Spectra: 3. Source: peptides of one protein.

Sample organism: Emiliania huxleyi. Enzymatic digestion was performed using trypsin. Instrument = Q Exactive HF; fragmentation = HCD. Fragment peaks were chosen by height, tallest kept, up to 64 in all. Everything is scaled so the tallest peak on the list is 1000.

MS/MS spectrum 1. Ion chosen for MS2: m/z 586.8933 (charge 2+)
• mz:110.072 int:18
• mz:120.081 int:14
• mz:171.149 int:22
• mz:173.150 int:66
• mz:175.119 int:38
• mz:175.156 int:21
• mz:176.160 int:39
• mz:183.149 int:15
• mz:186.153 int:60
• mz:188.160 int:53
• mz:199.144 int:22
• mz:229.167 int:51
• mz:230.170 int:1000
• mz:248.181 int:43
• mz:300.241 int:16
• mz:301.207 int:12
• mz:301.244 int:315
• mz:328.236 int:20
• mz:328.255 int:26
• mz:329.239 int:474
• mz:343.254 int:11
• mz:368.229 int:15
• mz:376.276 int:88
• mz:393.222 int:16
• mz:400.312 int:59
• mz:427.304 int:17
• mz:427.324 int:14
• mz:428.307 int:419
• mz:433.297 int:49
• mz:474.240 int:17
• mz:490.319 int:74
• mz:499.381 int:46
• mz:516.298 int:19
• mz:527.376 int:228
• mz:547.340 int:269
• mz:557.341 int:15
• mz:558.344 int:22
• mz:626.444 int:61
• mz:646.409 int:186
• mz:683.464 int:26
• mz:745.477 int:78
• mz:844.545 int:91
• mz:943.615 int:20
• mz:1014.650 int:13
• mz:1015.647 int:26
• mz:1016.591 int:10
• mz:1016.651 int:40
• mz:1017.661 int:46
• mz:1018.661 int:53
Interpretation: [+229.1629]-VVVVGGGK[+229.1629] (0.99)
Assigned peaks: cleaved tag (230.170); b1 (329.239); b2 (428.307); a1 (301.244); y4 (547.340); b3 (527.376); y5 (646.409); y7 (844.545); y1 (376.276); y6 (745.477); y3 (490.319); b4 (626.444); a2 (400.312); y2 (433.297); a3 (499.381); b5 (683.464); VV-CO internal (171.149); VV internal (199.144)

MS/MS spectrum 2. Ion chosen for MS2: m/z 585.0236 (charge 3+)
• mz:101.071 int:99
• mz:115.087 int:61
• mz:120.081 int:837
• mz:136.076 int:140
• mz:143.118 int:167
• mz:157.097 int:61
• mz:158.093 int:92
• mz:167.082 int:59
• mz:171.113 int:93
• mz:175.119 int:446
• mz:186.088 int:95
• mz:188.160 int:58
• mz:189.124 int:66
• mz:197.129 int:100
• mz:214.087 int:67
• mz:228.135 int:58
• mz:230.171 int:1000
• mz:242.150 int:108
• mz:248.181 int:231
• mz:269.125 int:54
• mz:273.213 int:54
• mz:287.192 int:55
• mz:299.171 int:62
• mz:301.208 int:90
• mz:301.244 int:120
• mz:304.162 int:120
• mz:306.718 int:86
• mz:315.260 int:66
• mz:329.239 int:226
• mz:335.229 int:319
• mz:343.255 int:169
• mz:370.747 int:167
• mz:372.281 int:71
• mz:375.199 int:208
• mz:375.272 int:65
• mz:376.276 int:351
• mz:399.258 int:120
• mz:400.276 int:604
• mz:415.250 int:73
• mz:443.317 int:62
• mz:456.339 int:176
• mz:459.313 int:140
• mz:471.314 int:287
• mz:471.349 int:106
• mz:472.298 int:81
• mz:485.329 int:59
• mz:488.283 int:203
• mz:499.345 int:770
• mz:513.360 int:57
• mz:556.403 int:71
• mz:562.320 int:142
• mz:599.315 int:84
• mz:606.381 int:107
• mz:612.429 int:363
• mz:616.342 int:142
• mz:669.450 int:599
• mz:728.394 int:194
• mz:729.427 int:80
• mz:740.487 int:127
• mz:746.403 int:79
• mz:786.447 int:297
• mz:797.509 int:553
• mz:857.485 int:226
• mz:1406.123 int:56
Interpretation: [+229.1629]-VAVIGAGVAGLQLAER (0.99)
Assigned peaks: cleaved tag (230.171); b3 (499.345); b2 (400.276); b5 (669.450); b7 (797.509); y1 (175.119); b4 (612.429); y7 (786.447); y8 (857.485); b1 (329.239); y3 (375.199); y4 (488.283); AV-CO internal (143.118); y12-H2O(2+) (562.320); y5 (616.342); b6 (740.487); a1 (301.244); y2 (304.162); LQ internal (242.150); a3 (471.349); imm(Q) (101.071); GAG internal (186.088); AV internal (171.113); y1-NH3 (158.093); y5-NH3 (599.315); y6 (729.427); a2 (372.281); GLQ internal (299.171); GV internal (157.097); AGV internal (228.135)

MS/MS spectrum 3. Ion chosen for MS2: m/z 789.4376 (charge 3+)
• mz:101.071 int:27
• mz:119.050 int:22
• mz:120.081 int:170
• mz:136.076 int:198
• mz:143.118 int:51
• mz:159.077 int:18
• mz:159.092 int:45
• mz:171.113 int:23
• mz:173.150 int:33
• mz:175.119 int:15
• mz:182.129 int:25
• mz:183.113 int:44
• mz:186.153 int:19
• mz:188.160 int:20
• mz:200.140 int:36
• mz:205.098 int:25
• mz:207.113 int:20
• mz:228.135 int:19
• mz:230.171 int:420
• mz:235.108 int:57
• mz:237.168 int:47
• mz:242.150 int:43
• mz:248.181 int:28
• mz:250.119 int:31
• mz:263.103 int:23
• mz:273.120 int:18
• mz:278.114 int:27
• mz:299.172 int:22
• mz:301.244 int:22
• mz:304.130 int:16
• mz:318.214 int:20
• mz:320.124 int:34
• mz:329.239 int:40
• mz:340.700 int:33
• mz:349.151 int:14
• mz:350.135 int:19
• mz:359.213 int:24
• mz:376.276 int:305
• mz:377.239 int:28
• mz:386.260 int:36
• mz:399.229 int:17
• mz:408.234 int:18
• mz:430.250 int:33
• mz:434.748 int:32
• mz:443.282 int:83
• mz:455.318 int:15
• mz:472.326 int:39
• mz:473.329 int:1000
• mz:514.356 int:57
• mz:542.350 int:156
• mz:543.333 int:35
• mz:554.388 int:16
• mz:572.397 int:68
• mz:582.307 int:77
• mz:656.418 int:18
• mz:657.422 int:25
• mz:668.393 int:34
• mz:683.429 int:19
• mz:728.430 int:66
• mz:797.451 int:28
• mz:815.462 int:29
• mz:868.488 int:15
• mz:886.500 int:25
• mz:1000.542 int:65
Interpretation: [+229.1629]-VGGVWSANYADFGLQVPK[+229.1629] (0.99)
Assigned peaks: y2 (473.329); cleaved tag (230.171); y1 (376.276); imm(Y) (136.076); imm(F) (120.081); b4 (542.350); b3 (443.282); y3 (572.397); b5 (728.430); b8 (1000.542); YA internal (235.108); a4 (514.356); GL-CO internal (143.118); y2(2+) (237.168); imm(W) (159.092); LQ internal (242.150); b1 (329.239); b2 (386.260); QV-CO internal (200.140); DFG internal (320.124); NY-CO internal (250.119); b6 (815.462); b6-H2O (797.451); imm(Q) (101.071); NY internal (278.114); b7 (886.500); FG internal (205.098); DF internal (263.103); GL internal (171.113); a1 (301.244); GLQ internal (299.172); YA-CO internal (207.113); YAD internal (350.135); y4-NH3 (683.429); QV internal (228.135); SA internal (159.077); SAN internal (273.120); y3-H2O (554.388); b7-H2O (868.488); y2-H2O (455.318); ANY internal (349.151)

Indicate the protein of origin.
Flavin-containing monooxygenase (EMIHUDRAFT_413815, R1CZQ0).

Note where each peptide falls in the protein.
VAVIGAGVAGLQLAER (21-36), VGGVWSANYADFGLQVPK (54-71), VVVVGGGK (194-201).

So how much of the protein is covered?
Coverage = 42/536 residues = 8%.